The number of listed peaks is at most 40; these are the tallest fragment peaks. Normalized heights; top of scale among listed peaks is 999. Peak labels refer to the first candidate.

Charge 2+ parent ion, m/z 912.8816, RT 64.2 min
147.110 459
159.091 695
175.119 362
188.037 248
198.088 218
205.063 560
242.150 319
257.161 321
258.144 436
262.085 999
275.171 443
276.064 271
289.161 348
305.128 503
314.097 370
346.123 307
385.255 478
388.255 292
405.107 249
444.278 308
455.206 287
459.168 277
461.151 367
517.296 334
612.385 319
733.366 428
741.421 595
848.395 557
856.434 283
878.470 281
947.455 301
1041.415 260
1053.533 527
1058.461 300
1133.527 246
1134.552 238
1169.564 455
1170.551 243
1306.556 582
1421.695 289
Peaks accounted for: b3 (262.085), imm(W) (159.091), y11 (1306.556), b2 (205.063), y7 (848.395), y2 (275.171), y2-NH3 (258.144), y6 (733.366), int. DSEE (461.151), y4 (517.296), y2-H2O (257.161), int. SEE (346.123), y8 (947.455), y3 (388.255), int. DDEV (459.168), b3-CH4SO (198.088)
Plausible peptides:
* GM[Oxidation]GAWDDEVDSEEIQK (very high)
Modifications: oxidation on M2
Share of listed intensity explained: 46%
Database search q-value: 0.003

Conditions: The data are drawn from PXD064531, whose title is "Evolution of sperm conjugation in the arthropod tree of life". Sample conditions: organism: Cuerna striata; material: spermatostyles (pooled from several males); extract: SDS-PAGE gel slice, in-gel tryptic digest; fraction: gel slice 4. Proteolysis was carried out with trypsin. Which instrument? Orbitrap Fusion Lumos.